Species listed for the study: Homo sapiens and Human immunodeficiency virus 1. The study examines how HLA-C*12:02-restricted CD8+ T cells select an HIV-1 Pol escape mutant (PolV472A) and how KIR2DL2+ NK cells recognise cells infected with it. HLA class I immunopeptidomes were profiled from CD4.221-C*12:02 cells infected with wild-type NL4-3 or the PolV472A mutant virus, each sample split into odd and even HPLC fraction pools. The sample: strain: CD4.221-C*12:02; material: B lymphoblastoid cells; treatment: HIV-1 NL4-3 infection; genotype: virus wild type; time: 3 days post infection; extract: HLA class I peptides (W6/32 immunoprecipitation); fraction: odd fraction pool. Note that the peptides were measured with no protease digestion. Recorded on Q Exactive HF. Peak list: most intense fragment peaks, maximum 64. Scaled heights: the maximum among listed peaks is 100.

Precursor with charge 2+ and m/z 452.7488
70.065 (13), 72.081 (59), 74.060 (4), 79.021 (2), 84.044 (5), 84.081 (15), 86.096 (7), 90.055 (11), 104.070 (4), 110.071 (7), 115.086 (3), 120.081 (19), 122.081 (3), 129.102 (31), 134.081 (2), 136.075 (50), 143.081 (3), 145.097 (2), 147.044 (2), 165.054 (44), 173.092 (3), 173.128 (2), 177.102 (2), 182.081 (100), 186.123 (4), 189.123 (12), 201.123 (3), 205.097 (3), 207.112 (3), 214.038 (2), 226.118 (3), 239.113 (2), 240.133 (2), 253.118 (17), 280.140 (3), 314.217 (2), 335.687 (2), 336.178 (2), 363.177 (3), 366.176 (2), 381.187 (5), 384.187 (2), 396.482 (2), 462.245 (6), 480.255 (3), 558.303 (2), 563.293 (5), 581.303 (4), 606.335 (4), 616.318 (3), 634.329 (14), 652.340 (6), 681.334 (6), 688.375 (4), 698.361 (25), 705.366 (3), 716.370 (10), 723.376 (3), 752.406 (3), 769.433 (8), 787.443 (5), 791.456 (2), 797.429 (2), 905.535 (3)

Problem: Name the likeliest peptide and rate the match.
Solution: FGKPQGTVA
ID confidence: 0.95

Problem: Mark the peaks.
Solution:
- 72.081: imm(V)
- 698.361: b7-18
- 120.081: imm(F)
- 84.081: imm(K-17)
- 70.065: imm(P)
- 189.123: y2
- 90.055: y1
- 716.370: b7
- 84.044: imm(Q-17)
- 688.375: a7
- 74.060: imm(T)
- 205.097: b2
- 207.112: b4-17(2+)
- 797.429: b8-18
- 558.303: b5
- 177.102: a2
- 384.187: internal-PQGT

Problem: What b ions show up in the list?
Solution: b2, b5 and b7.

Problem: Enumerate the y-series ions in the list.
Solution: y1 and y2.

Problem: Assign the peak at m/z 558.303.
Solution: The ion at m/z 558.303 is b5, corresponding to the first 5 residues (FGKPQ), charge 1+.

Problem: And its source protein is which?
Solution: Ribosomal protein uL16-like (RPL10L, Q96L21, Homo sapiens), residues 119 to 127; it is shared, with other genes numbering 1.